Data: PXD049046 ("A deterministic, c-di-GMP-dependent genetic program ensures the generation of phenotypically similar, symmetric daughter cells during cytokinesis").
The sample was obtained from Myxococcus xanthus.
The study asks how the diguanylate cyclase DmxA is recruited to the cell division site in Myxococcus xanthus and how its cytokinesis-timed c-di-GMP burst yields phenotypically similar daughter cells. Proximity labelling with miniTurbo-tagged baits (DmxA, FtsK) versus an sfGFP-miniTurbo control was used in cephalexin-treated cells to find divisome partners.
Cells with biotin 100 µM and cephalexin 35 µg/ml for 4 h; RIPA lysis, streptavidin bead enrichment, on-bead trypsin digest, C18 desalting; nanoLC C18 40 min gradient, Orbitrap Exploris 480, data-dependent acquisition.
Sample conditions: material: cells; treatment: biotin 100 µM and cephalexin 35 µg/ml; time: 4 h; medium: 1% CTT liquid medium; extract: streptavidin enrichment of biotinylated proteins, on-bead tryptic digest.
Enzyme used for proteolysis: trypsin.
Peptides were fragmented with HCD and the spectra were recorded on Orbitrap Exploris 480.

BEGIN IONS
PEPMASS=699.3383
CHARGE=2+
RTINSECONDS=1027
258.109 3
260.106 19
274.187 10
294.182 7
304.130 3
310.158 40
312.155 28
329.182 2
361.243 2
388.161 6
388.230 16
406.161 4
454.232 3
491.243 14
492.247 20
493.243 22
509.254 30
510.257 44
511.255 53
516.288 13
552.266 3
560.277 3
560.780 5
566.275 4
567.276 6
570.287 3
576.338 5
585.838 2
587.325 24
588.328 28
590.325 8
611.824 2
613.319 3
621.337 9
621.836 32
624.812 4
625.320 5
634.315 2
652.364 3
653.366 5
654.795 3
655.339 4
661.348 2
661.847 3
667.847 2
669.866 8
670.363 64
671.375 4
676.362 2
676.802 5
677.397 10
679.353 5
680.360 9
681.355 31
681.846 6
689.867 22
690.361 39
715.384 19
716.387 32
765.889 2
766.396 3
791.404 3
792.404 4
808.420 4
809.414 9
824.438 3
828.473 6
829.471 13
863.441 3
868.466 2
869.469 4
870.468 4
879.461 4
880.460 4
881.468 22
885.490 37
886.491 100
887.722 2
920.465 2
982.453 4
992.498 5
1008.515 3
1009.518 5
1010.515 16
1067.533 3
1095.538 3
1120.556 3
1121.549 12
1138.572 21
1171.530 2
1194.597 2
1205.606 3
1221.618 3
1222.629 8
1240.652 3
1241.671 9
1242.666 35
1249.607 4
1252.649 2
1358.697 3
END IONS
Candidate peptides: {"MQQEGFTSQLTK": "90%"}
Theoretical neutral mass: 1396.6657 Da
Error: -2.6 ppm
Cleavages seen: 6 of 11
Observed mass: 1396.662 Da
Residues the ladder does not order: M1-Q2, F6-T7, S8-Q9, L10-K12
Identified fragments: b2 (260.106); y3 (361.243); b3 (388.161); y10-H2O^2 (560.780); y5 (576.338); y11-H2O^2 (624.812); y7 (824.438); y8 (881.468); y9-H2O (992.498); y9 (1010.515); y10-H2O (1120.556); y10-NH3 (1121.549); y10 (1138.572); y11-NH3 (1249.607)